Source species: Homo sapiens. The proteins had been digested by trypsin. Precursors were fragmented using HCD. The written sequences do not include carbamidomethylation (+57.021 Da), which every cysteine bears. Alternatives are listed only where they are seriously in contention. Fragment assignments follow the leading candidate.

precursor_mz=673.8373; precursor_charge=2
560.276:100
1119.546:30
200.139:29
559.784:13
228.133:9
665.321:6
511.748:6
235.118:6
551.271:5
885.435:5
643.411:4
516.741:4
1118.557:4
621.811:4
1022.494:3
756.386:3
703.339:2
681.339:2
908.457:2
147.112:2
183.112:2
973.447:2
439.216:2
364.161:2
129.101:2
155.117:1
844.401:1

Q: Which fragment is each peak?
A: 147.112: y1 +K, 439.216: y3 +YQ[Deamidated], 756.386: y6 +AFV, 885.435: y7 +E, 1022.494: y8 +H, 511.748: y8++, 1119.546: y9 +P, 560.276: y9++, 228.133: b2 +NI, 908.457: b8, 129.101: y1-H2O, 551.271: y9-H2O++, 200.139: a2, 665.321: precursor-NH3++, 235.118: int(PH), 364.161: int(PHE)

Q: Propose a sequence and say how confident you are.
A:
  NIPHEAFVYQ[Deamidated]K, 99%

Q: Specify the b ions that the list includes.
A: b2 and b8.